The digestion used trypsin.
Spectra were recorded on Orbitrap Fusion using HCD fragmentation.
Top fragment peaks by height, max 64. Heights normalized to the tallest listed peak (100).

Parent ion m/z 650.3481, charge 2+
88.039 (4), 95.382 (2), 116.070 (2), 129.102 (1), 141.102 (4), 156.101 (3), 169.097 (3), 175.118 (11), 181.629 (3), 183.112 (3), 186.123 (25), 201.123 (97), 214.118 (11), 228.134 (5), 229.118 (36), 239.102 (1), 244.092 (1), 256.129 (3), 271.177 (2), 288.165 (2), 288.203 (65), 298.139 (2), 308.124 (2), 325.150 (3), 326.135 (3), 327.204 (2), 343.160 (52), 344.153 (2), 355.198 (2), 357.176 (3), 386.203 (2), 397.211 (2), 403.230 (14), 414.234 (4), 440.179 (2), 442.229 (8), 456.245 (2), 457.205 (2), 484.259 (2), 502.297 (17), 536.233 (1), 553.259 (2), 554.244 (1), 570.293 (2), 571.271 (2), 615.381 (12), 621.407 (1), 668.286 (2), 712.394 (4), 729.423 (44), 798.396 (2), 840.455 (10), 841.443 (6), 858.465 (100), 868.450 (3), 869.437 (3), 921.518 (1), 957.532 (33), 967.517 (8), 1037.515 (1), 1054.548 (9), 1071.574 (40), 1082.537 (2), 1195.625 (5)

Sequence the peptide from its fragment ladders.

In neutral form, the 2+ precursor at m/z 650.3481 has a mass of 1298.682 Da.

Start at 19.018 (water plus a proton) and follow the y series from the C-terminus:
y1 175.118: +156.100 = R
y2 288.203: +113.085 = L/I
y3 403.230: +115.027 = D
y4 502.297: +99.067 = V
y5 615.381: +113.084 = L/I
y6 729.423: +114.042 = N
y7 858.465: +129.042 = E
y8 957.532: +99.067 = V
y9 1071.574: +114.042 = N
MH+ - last y ion: 228.11 = a gap (could be D + L/I, or E + V, in either order)

b series, read from the N-terminus, beginning at a proton (1.007):
b2 229.118: +228.111 = a gap (could be D + L/I, or E + V, or M + P, in either order)
b3 343.160: +114.042 = N
b4 442.229: +99.069 = V
b5 571.271: +129.042 = E
b7 798.396: +227.125 = a gap (could be A + R, or L/I + N, or Q + V, in either order)

That gives [228.111 Da]NVENLVDLR; these steps do not settle the rest. Any L could be I.

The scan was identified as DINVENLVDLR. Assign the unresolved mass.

228.111 = DI (calculated 228.111)
Its calculated mass is 1298.683 Da, and the precursor gives 1298.682.

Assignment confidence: confident
Fragment annotation: y1 = 175.118 | y2 = 288.203 | y3 = 403.230 | y4 = 502.297 | y5 = 615.381 | y6 = 729.423 | y7 = 858.465 | y8 = 957.532 | y9 = 1071.574 | b2 = 229.118 | b3 = 343.160 | b4 = 442.229 | b5 = 571.271 | b7 = 798.396 | y2-NH3 = 271.177 | y3-NH3 = 386.203 | y6-NH3 = 712.394 | y7-H2O = 840.455 | y7-NH3 = 841.443 | y9-NH3 = 1054.548 | b3-H2O = 325.150 | b3-NH3 = 326.135 | b5-H2O = 553.259 | b5-NH3 = 554.244 | b6-NH3 = 668.286 | a1 = 88.039 | a2 = 201.123 | a4 = 414.234 | int(NV-CO) = 186.123 | int(NV) = 214.118 | int(IN) = 228.134 | int(EN) = 244.092 | int(INV) = 327.204 | int(ENL) = 357.176 | int(INVE) = 456.245 | int(NVEN) = 457.205